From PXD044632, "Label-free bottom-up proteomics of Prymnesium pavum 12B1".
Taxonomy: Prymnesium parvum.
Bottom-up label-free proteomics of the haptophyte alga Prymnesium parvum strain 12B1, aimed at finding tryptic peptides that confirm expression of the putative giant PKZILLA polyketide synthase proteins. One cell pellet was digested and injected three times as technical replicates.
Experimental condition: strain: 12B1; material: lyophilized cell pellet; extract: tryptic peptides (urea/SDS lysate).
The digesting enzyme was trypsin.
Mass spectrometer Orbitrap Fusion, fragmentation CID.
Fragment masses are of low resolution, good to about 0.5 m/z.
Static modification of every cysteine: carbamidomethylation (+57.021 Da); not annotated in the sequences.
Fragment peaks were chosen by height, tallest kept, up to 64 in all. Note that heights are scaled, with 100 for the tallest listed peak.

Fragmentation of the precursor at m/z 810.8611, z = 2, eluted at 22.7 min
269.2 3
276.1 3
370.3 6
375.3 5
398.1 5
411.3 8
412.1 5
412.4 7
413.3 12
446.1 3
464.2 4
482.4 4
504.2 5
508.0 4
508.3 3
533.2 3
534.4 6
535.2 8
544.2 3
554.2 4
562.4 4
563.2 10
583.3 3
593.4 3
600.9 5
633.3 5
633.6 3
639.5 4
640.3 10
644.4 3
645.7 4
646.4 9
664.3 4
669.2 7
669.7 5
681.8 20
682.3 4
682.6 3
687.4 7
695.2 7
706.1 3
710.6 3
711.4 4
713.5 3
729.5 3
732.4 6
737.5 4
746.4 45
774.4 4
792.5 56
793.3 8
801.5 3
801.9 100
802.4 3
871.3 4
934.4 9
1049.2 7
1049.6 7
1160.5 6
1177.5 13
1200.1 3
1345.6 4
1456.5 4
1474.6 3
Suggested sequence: EEGKQDSDVEEVEK
Probability: 99%
Modified residues: none | Theoretical neutral mass: 1619.7162 Da | Explained intensity: 48% | Cleavages seen: 11 of 13 | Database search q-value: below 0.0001 | From protein: Chromo domain-containing protein (AB1Y20_019713, A0AB34JUW1) | Precursor neutral mass: 1619.708 Da | Order not fixed by the main ion series: G3-K4, E13-K14
Peak annotations:
* 276.1 = y2
* 375.3 = y3
* 504.2 = y4
* 633.3 = y5
* 732.4 = y6
* 934.4 = y8
* 1049.6 = y9
* 1177.5 = y10
* 681.8 = y12(2+)
* 746.4 = y13(2+)
* 687.4 = b6
* 774.4 = b7
* 1160.5 = y10-NH3
* 554.2 = b5-H2O
* 669.2 = b6-H2O
* 871.3 = b8-H2O
* 544.2 = a5
* 801.9 = precursor-H2O(2+)